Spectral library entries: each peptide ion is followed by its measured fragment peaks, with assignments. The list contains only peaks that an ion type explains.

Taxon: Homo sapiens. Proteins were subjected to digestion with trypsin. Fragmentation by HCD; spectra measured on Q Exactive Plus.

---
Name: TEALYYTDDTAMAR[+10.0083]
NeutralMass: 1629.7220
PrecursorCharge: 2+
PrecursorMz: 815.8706
mz: [185.1273, 203.1024, 231.0978, 302.1349, 415.2180, 559.2892, 789.3423, 890.3879, 1053.4556, 1216.5253, 1329.5994]
relInt: [178, 403, 745, 1000, 144, 257, 188, 492, 911, 807, 200]
assignment: ["y1", "a2", "b2", "b3", "b4", "y5", "y7", "y8", "y9", "y10", "y11"]
Est. probability: 99%

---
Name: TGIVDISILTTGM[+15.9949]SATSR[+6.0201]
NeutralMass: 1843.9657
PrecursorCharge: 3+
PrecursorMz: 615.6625
mz: [159.0768, 272.1602, 369.2201, 440.2584, 486.2566, 527.2907, 599.3433, 668.3557, 674.3287, 731.3438, 768.3962, 781.4462, 832.3907, 933.4440, 1046.5308]
relInt: [449, 767, 268, 510, 361, 804, 302, 678, 294, 959, 690, 200, 896, 1000, 327]
assignment: ["b2", "b3", "y3", "y4", "b5", "y5", "b6", "b7-18", "y6", "y7", "y8-64", "b8-18", "y8", "y9", "y10"]
Est. probability: 99%